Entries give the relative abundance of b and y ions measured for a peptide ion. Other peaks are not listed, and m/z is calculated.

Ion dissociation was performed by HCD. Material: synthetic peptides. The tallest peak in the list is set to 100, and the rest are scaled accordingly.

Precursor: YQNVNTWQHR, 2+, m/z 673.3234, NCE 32
175.119 (I=27) <y1>
292.129 (I=62) <b2>
312.178 (I=19) <y2>
406.172 (I=49) <b3>
440.236 (I=20) <y3>
626.316 (I=30) <y4>
727.363 (I=31) <y5>
841.406 (I=87) <y6>
940.475 (I=29) <y7>
1054.518 (I=100) <y8>

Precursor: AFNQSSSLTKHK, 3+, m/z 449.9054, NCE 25
147.113 (I=5) <y1>
219.113 (I=16) <b2>
284.172 (I=5) <y2>
333.156 (I=2) <b3>
357.219 (I=1) <y6^2>
400.735 (I=2) <y7^2>
444.251 (I=5) <y8^2>
508.280 (I=8) <y9^2>
513.314 (I=3) <y4>
565.302 (I=100) <y10^2>
601.302 (I=3) <b11^2>
626.398 (I=2) <y5>
638.836 (I=18) <y11^2>
713.430 (I=3) <y6>
800.462 (I=3) <y7>
887.495 (I=7) <y8>

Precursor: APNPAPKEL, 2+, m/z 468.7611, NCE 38
132.102 (I=11) <y1>
169.097 (I=33) <b2>
261.145 (I=3) <y2>
283.140 (I=12) <b3>
327.695 (I=9) <y6^2>
380.193 (I=10) <b4>
389.239 (I=16) <y3>
433.243 (I=1) <y8^2>
451.230 (I=5) <b5>
486.292 (I=100) <y4>
557.329 (I=13) <y5>
654.382 (I=32) <y6>
768.425 (I=7) <y7>

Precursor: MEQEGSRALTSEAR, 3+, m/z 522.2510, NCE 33
175.119 (I=4) <y1>
246.156 (I=18) <y2>
261.090 (I=14) <b2>
375.199 (I=1) <y3>
389.149 (I=3) <b3>
445.195 (I=1) <b8^2>
452.254 (I=1) <y8^2>
462.231 (I=5) <y4>
495.770 (I=2) <y9^2>
524.281 (I=31) <y10^2>
563.278 (I=9) <y5>
588.802 (I=36) <y11^2>
652.831 (I=100) <y12^2>
676.362 (I=2) <y6>
717.353 (I=60) <y13^2>
747.400 (I=3) <y7>

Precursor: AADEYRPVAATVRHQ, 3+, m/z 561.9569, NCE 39
143.081 (I=58) <b2>
147.076 (I=17) <y1>
258.108 (I=16) <b3>
270.156 (I=1) <y4^2>
284.135 (I=29) <y2>
320.680 (I=6) <y5^2>
353.661 (I=3) <b6^2>
356.198 (I=3) <y6^2>
387.151 (I=3) <b4>
391.717 (I=2) <y7^2>
440.236 (I=13) <y3>
441.251 (I=2) <y8^2>
451.722 (I=1) <b8^2>
489.778 (I=6) <y9^2>
539.305 (I=19) <y4>
567.828 (I=11) <y10^2>
640.353 (I=33) <y5>
649.360 (I=69) <y11^2>
700.868 (I=4) <b13^2>
706.315 (I=9) <b6>
711.390 (I=30) <y6>
713.881 (I=52) <y12^2>
771.395 (I=100) <y13^2>
782.427 (I=28) <y7>
806.913 (I=42) <y14^2>
881.495 (I=5) <y8>
902.437 (I=10) <b8>
973.474 (I=6) <b9>
978.548 (I=47) <y9>
1044.511 (I=2) <b10>

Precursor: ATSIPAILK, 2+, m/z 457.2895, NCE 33
147.113 (I=6) <y1>
173.092 (I=19) <b2>
260.124 (I=2) <b3>
260.197 (I=13) <y2>
271.189 (I=9) <y5^2>
373.281 (I=7) <y3>
444.318 (I=4) <y4>
541.371 (I=100) <y5>
654.455 (I=10) <y6>
741.487 (I=36) <y7>
842.535 (I=3) <y8>

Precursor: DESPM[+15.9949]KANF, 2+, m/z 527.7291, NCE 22
166.086 (I=36) <y1>
245.077 (I=98) <b2>
280.129 (I=23) <y2>
332.109 (I=59) <b3>
351.166 (I=3) <y3>
362.178 (I=55) <y6^2>
388.168 (I=5) <b7^2>
405.694 (I=100) <y7^2>
429.162 (I=1) <b4>
445.190 (I=23) <b8^2>
470.216 (I=2) <y8^2>
479.261 (I=6) <y4>
576.197 (I=4) <b5>
626.297 (I=5) <y5>
704.292 (I=4) <b6>
723.349 (I=100) <y6>
775.329 (I=25) <b7>
810.381 (I=65) <y7>
889.372 (I=38) <b8>

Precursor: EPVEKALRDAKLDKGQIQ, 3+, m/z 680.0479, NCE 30
147.076 (I=100) <y1>
227.103 (I=8) <b2>
260.160 (I=47) <y2>
326.171 (I=5) <b3>
388.219 (I=2) <y3>
445.241 (I=3) <y4>
455.214 (I=5) <b4>
462.269 (I=3) <b8^2>
465.274 (I=5) <y8^2>
500.793 (I=32) <y9^2>
573.336 (I=17) <y5>
619.349 (I=22) <b11^2>
675.891 (I=3) <b12^2>
688.362 (I=18) <y6>
692.899 (I=15) <y12^2>
728.418 (I=37) <y13^2>
733.404 (I=7) <b13^2>
792.465 (I=38) <y14^2>
797.452 (I=3) <b14^2>
801.446 (I=23) <y7>
825.962 (I=10) <b15^2>
856.986 (I=38) <y15^2>
889.992 (I=10) <b16^2>
906.521 (I=30) <y16^2>
923.531 (I=8) <b8>
929.541 (I=10) <y8>
946.534 (I=17) <b17^2>
955.047 (I=3) <y17^2>
1000.579 (I=7) <y9>
1038.558 (I=7) <b9>

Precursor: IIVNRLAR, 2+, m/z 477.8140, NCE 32
175.119 (I=100) <y1>
227.175 (I=57) <b2>
246.156 (I=7) <y2>
258.174 (I=4) <y4^2>
315.196 (I=6) <y5^2>
326.244 (I=4) <b3>
359.240 (I=14) <y3>
364.730 (I=23) <y6^2>
421.272 (I=26) <y7^2>
596.388 (I=11) <b5>
629.384 (I=7) <y5>
709.472 (I=9) <b6>
728.453 (I=20) <y6>
780.509 (I=40) <b7>
841.537 (I=4) <y7>

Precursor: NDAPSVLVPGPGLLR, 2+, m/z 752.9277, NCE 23
230.077 (I=16) <b2>
301.114 (I=25) <b3>
398.167 (I=2) <b4>
485.199 (I=1) <b5>
555.361 (I=1) <y5>
584.267 (I=8) <b6>
602.874 (I=52) <y12^2>
612.383 (I=2) <y6>
638.393 (I=11) <y13^2>
697.352 (I=12) <b7>
709.436 (I=100) <y7>
796.420 (I=25) <b8>
808.504 (I=22) <y8>
921.588 (I=24) <y9>
1020.656 (I=3) <y10>
1107.688 (I=3) <y11>
1204.741 (I=27) <y12>

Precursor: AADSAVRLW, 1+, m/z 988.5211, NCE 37
143.081 (I=11) <b2>
205.097 (I=8) <y1>
258.108 (I=21) <b3>
318.181 (I=12) <y2>
345.140 (I=34) <b4>
416.178 (I=44) <b5>
474.282 (I=11) <y3>
515.246 (I=12) <b6>
573.351 (I=5) <y4>
644.388 (I=5) <y5>
671.347 (I=40) <b7>
731.420 (I=100) <y6>
784.431 (I=7) <b8>
846.447 (I=3) <y7>

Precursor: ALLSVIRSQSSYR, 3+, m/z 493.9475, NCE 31
175.119 (I=4) <y1>
185.128 (I=15) <b2>
298.213 (I=2) <b3>
442.223 (I=2) <y7^2>
498.765 (I=13) <y8^2>
512.246 (I=1) <y4>
548.299 (I=16) <y9^2>
591.815 (I=83) <y10^2>
648.357 (I=100) <y11^2>
704.899 (I=3) <y12^2>
727.337 (I=3) <y6>

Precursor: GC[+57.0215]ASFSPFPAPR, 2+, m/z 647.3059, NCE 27
175.119 (I=2) <y1>
218.059 (I=32) <b2>
272.172 (I=13) <y2>
289.096 (I=18) <b3>
342.695 (I=3) <y6^2>
343.209 (I=4) <y3>
376.129 (I=11) <b4>
386.211 (I=2) <y7^2>
440.262 (I=32) <y4>
523.197 (I=4) <b5>
587.330 (I=5) <y5>
610.229 (I=6) <b6>
684.383 (I=100) <y6>
771.415 (I=82) <y7>
854.350 (I=3) <b8>
918.483 (I=41) <y8>
1005.515 (I=55) <y9>
1022.440 (I=3) <b10>
1076.552 (I=44) <y10>